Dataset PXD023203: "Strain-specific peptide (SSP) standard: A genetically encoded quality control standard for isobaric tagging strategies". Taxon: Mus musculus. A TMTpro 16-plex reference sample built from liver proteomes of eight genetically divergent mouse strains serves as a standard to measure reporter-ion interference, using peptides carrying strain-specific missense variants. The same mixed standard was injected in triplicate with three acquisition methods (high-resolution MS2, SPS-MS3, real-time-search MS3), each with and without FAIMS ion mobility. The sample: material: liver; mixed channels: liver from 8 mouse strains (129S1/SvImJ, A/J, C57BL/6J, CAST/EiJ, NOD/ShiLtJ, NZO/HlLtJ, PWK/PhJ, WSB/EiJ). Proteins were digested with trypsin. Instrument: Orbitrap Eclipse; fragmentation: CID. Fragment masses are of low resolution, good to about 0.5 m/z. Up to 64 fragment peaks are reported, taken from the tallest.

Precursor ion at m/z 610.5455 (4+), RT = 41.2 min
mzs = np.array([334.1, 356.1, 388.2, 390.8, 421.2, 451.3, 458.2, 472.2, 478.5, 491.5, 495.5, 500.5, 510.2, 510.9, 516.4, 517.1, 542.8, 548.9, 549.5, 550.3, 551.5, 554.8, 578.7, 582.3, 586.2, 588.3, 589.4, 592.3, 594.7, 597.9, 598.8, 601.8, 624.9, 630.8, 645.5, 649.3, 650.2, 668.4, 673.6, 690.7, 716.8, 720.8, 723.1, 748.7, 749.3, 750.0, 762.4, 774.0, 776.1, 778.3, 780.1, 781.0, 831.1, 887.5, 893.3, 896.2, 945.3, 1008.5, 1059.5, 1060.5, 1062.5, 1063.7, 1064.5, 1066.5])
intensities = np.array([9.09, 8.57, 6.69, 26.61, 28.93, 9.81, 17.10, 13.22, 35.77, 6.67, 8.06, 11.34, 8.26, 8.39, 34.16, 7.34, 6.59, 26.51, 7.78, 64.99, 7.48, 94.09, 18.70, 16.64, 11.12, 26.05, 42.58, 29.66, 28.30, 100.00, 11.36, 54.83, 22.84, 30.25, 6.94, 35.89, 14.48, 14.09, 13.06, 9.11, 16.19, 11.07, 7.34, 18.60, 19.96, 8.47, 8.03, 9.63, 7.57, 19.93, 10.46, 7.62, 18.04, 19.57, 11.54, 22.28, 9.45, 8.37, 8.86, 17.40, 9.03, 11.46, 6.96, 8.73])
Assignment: [Acetyl]-AHYHDNYGK[TMTpro]NDEVEFVR
How sure: 99%
Other possibilities: none
Modified residues: acetylation on the N-terminus and a TMTpro tag on K9
Elemental formula: C102[13C]7H156N28[15N]2O34
Precursor error: -1.9 ppm
Share of listed intensity explained: 48%
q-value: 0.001
From protein: Uricase (Uox, P25688)
Measured neutral mass: 2438.153 Da
Explained peaks:
390.8 → b6++
421.2 → y3
478.5 → b9+++
500.5 → b8++
516.4 → b10+++
550.3 → y4
551.5 → y4 isotope
554.8 → b11+++
597.9 → b12+++
630.8 → b13+++ or y13+++
649.3 → y5
650.2 → y5 isotope
716.8 → b9++
720.8 → y9++
774.0 → b10++
776.1 → y16+++
778.3 → y6
893.3 → y7
896.2 → b12++
945.3 → b13++ or y13++